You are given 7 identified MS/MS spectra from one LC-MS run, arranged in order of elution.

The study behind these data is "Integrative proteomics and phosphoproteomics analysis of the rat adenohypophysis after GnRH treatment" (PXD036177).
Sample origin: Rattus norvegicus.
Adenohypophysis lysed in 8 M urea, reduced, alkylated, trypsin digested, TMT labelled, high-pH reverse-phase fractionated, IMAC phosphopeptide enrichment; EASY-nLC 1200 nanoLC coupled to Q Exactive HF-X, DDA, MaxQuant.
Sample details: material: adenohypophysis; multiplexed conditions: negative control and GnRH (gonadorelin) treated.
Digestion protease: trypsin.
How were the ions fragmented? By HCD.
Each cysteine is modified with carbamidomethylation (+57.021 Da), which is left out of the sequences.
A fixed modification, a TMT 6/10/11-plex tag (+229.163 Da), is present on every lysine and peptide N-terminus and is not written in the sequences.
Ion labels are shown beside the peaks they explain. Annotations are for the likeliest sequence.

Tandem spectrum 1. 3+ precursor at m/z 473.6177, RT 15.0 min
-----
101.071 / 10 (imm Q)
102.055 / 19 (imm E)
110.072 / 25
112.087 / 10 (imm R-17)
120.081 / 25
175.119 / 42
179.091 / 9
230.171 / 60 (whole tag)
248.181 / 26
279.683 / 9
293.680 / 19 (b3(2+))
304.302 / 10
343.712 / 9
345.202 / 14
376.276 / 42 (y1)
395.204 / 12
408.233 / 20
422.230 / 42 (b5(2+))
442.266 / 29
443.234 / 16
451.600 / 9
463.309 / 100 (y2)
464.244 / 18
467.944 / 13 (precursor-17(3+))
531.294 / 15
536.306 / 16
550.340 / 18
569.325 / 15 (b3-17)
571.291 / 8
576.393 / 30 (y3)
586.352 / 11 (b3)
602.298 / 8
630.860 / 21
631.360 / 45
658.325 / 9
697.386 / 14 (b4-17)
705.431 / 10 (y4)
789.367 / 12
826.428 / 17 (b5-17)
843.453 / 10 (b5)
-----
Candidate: RAEQEISK [99%]
Calculated mass: 1417.8295 Da
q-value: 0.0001
Observed mass: 1417.831 Da

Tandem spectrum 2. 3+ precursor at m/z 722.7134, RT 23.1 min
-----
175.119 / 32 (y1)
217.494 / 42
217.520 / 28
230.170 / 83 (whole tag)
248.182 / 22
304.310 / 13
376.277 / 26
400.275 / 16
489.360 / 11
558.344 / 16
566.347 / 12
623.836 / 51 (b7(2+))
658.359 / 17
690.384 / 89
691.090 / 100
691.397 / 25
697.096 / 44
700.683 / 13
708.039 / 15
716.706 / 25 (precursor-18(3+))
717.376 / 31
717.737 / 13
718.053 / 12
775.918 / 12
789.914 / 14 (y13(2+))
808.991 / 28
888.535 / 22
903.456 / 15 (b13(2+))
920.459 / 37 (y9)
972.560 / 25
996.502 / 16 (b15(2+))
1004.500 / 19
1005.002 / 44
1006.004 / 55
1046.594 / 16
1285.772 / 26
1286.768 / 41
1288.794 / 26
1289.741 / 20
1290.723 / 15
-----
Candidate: TQEEGKDWSGTAGVSR [90%]
Calculated mass: 2165.1119 Da
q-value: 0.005
Protein's organism: Rattus norvegicus
Observed mass: 2165.118 Da

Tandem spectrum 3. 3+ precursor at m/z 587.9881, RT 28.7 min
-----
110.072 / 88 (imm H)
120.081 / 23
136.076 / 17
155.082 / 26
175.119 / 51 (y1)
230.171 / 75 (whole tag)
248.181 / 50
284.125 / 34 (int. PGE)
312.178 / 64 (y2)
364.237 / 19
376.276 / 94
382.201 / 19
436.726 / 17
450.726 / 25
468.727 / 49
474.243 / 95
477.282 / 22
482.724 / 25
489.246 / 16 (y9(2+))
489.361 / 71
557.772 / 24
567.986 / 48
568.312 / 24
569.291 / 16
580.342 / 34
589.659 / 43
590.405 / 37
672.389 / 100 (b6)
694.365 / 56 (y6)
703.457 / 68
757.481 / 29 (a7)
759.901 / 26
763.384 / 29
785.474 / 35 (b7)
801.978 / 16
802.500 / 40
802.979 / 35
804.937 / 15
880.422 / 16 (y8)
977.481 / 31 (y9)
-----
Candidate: GGTLGGIPGEPAVDHR [90%]
Calculated mass: 1760.9372 Da
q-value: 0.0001
Protein's organism: Rattus norvegicus
Observed mass: 1760.942 Da

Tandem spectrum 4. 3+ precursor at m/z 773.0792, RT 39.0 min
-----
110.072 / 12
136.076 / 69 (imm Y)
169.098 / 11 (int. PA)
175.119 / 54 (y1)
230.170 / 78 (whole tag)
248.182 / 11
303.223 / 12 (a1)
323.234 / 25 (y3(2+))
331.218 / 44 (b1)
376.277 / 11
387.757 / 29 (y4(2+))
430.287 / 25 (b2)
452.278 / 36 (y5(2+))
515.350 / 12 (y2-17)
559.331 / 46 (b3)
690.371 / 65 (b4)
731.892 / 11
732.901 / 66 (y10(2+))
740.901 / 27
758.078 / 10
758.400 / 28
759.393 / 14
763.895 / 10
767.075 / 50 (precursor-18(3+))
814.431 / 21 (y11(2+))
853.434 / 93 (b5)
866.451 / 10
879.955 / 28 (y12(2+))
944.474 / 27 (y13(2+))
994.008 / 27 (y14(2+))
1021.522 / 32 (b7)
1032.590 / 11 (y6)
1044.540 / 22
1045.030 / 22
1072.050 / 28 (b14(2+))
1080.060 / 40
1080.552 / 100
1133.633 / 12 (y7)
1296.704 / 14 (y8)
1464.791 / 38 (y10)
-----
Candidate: TVEMYPAYTEEELKR [99%]
Calculated mass: 2316.2077 Da
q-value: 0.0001
Protein's organism: Rattus norvegicus
Observed mass: 2316.216 Da

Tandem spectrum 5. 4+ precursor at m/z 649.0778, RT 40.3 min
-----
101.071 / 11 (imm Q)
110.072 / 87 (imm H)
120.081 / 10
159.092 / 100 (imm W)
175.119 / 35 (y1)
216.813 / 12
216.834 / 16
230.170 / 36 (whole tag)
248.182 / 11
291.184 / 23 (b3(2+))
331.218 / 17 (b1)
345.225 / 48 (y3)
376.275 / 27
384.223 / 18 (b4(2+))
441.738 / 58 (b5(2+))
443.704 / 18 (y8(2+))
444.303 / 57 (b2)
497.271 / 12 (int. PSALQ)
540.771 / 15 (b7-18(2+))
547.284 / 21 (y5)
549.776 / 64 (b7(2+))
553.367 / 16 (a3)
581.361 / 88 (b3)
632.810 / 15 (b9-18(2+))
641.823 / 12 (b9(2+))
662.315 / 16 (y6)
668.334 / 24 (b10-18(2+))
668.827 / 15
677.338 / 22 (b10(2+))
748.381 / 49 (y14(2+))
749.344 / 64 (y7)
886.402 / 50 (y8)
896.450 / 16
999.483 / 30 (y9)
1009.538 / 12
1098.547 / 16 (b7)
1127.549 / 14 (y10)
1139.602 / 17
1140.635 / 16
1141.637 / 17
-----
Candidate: TLHWDTDPSALQLHSDSDLGR [99%]
Calculated mass: 2592.2771 Da
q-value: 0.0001
Protein's organism: Rattus norvegicus
Observed mass: 2592.282 Da

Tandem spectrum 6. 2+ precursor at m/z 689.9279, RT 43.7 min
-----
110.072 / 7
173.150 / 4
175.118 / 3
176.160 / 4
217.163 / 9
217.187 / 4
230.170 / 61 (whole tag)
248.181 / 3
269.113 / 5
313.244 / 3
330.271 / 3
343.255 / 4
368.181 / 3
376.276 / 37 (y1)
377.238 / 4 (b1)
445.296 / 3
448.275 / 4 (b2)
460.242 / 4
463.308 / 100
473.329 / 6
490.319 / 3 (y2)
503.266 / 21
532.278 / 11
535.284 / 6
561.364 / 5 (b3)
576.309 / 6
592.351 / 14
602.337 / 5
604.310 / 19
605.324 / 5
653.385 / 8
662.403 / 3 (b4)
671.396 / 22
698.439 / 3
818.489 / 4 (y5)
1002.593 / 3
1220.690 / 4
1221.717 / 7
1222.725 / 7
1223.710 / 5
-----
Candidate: FAITLNNK [90%]
Calculated mass: 1377.8386 Da
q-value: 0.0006
Protein's organism: Rattus norvegicus
Observed mass: 1377.841 Da

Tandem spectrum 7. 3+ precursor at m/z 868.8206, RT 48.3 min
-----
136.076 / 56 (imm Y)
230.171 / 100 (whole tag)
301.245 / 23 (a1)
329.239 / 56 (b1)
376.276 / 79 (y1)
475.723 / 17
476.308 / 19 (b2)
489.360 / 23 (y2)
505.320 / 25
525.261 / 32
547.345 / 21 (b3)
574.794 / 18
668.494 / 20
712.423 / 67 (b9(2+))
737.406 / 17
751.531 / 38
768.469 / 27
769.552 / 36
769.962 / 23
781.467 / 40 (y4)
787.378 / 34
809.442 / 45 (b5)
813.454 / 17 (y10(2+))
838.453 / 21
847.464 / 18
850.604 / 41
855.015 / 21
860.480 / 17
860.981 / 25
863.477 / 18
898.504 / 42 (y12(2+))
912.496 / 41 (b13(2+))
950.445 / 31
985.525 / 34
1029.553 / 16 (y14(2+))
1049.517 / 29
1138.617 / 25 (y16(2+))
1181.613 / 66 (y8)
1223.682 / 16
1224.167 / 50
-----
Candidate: VFAFDAVSKPGMDYELK [99%]
Calculated mass: 2603.4278 Da
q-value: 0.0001
Observed mass: 2603.440 Da